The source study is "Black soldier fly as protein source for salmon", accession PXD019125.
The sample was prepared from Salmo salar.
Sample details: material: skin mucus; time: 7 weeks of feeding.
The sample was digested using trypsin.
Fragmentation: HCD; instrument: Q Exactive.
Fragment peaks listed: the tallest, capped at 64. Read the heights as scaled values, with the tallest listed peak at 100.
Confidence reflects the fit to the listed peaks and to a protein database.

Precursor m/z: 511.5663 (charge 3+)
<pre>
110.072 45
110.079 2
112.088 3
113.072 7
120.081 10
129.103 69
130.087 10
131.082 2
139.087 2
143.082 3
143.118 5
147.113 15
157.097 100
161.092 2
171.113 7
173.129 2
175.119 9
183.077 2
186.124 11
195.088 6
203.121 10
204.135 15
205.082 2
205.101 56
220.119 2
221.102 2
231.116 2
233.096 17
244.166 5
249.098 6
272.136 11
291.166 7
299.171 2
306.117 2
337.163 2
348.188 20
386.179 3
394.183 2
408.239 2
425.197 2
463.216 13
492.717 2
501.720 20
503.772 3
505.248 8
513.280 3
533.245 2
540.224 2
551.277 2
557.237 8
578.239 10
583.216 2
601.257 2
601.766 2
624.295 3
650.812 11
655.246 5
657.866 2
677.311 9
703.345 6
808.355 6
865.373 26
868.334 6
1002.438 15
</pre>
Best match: TMVAQHGMVDDGSGK - 99%
Mods: none; Intensity explained: 65%; Bonds covered: 11 of 14; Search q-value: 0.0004; Protein match: Gelsolin (LOC106584171, A0A1S3PAL0); Residues: 375-389; Protein's organism: Salmo salar
Fragment ions: imm. H = 110.072; y1-H2O = 129.103; y1-NH3 = 130.087; int(VA-CO) = 143.118; y1 = 147.113; int(VA) = 171.113; y2-H2O = 186.124; int(HG) = 195.088; int(MV-CO) = 203.121; y2 = 204.135; a2 = 205.101; int(MV) = 231.116; b2 = 233.096; y3 = 291.166; int(VAQ) = 299.171; int(AQH) = 337.163; y4 = 348.188; int(AQHG) = 394.183; int(HGMV) = 425.197; y5 = 463.216; y10-H2O++ = 492.717; y10++ = 501.720; y11-NH3++ = 557.237; y6 = 578.239; y13++ = 650.812; y7 = 677.311; y8 = 808.355; y9 = 865.373; y10 = 1002.438